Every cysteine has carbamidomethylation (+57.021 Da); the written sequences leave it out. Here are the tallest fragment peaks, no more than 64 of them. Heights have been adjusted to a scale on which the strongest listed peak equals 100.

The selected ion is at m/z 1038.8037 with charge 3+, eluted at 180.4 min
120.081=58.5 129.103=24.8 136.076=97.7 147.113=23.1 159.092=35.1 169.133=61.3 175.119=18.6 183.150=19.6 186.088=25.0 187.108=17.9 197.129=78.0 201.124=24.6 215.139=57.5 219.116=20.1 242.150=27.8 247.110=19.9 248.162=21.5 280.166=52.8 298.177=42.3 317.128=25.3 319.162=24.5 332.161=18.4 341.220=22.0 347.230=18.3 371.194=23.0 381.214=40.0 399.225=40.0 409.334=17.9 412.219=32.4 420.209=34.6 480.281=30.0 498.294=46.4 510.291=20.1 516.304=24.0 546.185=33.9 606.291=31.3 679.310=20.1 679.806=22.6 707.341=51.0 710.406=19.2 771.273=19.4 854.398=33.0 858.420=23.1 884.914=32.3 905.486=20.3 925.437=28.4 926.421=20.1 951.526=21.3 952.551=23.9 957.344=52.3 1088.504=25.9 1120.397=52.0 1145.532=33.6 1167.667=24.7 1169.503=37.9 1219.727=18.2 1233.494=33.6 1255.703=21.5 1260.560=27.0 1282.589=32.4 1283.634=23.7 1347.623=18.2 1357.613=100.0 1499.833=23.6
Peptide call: M[+15.9949]VDM[+15.9949]FDWYLLPVTNPDGYAFTWTGDK
Probability: 0.99
Modifications: oxidation on M1 and oxidation on M4 | Chemical formula: C145H200N30O43S2 | Calculated monoisotopic mass: 3113.3827 Da | Mass error: +2.1 ppm | Intensity explained: 61% | Bond coverage: 17 of 25 | Protein: Peptidase M14 domain-containing protein (DPMN_065294, A0A9D4CDT0) | Residues: 208-233 | Measured neutral mass: 3113.389 Da | Order taken from the database: M1-V2, D3-D6, P11-N14, G24-D25
Ions assigned: 1357.613 y12; 136.076 Y immonium; 197.129 PV internal; 169.133 PV-CO internal; 120.081 F immonium; 280.166 PVT-H2O internal; 957.344 b7; 1120.397 b8; 707.341 y6; 298.177 PVT internal; 1169.503 b9-CH4SO; 159.092 W immonium; 420.209 y4; 1233.494 b9; 1145.532 y10; 854.398 y7; 412.219 PVTN internal; 1282.589 b10-CH4SO; 884.914 y16 2+; 606.291 y5; 925.437 y8; 1260.560 y11; 1088.504 y9; 129.103 y1-H2O; 201.124 VT internal; 319.162 y3; 147.113 y1; 679.806 y12 2+ M+1; 219.116 a2; 679.310 y12 2+; 247.110 b2; 771.273 b6

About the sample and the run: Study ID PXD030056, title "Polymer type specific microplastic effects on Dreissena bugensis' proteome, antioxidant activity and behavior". Material from Dreissena rostriformis bugensis was analysed. Cleavage enzyme: trypsin. Instrument = Q Exactive HF-X.